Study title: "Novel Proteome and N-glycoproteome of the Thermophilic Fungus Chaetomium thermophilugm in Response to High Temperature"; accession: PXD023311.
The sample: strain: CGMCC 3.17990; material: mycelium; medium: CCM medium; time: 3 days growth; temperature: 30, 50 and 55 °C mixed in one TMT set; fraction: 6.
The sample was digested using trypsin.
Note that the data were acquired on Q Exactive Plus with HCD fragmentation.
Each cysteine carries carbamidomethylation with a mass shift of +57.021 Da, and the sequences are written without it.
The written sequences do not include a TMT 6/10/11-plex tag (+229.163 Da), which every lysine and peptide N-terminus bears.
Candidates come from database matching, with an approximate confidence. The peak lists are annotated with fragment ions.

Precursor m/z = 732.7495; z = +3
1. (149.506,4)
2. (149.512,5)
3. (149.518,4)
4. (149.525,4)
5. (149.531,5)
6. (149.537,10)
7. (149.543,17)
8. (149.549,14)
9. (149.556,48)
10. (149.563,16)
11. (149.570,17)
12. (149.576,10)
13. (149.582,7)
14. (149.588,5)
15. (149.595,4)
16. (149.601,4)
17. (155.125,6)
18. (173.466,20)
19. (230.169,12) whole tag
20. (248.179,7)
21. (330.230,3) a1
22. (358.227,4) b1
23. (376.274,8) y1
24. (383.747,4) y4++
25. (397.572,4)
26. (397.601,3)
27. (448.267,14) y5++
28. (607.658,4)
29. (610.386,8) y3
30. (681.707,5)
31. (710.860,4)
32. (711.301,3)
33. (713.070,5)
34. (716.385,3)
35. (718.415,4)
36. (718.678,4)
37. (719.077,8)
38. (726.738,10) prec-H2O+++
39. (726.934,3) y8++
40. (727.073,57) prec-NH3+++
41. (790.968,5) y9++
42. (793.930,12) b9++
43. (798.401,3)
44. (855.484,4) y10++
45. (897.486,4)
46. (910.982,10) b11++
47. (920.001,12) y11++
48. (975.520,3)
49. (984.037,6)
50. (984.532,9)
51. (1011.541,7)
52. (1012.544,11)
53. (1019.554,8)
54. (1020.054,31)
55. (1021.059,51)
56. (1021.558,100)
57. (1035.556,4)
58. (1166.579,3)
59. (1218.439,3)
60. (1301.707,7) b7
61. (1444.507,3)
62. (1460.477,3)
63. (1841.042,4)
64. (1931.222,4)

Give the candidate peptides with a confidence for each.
{"QEEQAKEERPHK": "near certain, 99%"}

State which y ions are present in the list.
y1, y3, y4, y5, y8, y9, y10 and y11.

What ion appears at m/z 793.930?
m/z 793.930 is assigned as b9++, that is, the first 9 residues (QEEQAKEER), charge 2+.

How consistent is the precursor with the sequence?
Error 0.0 ppm vs. calculated m/z 732.7495.